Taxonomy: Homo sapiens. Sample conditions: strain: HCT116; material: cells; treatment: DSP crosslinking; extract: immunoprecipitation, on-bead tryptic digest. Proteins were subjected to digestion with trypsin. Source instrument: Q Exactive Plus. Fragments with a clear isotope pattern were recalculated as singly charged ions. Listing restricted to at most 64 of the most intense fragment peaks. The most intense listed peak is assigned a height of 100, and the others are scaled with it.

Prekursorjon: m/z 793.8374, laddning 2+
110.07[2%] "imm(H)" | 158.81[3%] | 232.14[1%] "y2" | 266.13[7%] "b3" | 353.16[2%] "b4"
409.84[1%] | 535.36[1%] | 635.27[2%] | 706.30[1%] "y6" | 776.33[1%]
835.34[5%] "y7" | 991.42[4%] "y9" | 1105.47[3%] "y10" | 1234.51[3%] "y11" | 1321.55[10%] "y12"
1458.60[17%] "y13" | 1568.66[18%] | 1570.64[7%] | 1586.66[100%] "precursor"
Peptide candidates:
1. AGHSENGVEEDTEGR (confidence 99%)
Modifications: none
Chemical formula: C61H95N21O29
Precursor error: -0.1 ppm
Precursor neutral mass: 1585.660 Da
Order taken from the database: A1-G2, G7-V8, E10-E13, G14-R15